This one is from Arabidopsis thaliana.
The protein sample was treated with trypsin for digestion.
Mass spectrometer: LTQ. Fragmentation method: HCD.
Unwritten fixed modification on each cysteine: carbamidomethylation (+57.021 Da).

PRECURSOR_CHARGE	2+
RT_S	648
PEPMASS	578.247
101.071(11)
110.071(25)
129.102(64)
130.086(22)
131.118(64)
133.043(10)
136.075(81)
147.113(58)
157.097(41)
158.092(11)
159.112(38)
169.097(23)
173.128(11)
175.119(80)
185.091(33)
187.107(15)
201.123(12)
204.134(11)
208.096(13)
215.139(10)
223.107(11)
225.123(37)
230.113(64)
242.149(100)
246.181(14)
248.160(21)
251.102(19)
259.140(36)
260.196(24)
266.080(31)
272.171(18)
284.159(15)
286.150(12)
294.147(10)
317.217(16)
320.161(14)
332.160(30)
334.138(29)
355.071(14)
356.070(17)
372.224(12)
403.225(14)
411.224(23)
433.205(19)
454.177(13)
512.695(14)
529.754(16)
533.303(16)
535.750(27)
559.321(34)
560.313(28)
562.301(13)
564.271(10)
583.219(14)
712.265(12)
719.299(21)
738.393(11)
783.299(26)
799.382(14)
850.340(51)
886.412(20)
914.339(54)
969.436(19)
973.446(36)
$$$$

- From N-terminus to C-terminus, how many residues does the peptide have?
  Its length is 9 residues.

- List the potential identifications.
  LQMAEECM(ox)K
Probability: 0.99

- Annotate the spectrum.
  m/z 147.113: y1
m/z 294.147: y2
m/z 454.177: y3
m/z 583.219: y4
m/z 712.265: y5
m/z 783.299: y6
m/z 914.339: y7
m/z 242.149: b2
m/z 129.102: y1-H2O
m/z 130.086: y1-NH3
m/z 719.299: y6-CH4SO
m/z 850.340: y7-CH4SO
m/z 512.695: y8-H2O++
m/z 225.123: b2-NH3
m/z 101.071: immonium Q
m/z 133.043: immonium C(cam)

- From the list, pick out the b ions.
  b2.

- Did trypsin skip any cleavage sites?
  None present.

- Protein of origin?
  Coatomer subunit beta'-2 (At1g52360, Q9C827), residues 684 to 692 (shared; other genes: 3).

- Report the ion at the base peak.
  The peak at m/z 242.149 comes from b2, that is, the first 2 residues (LQ), charge 1+.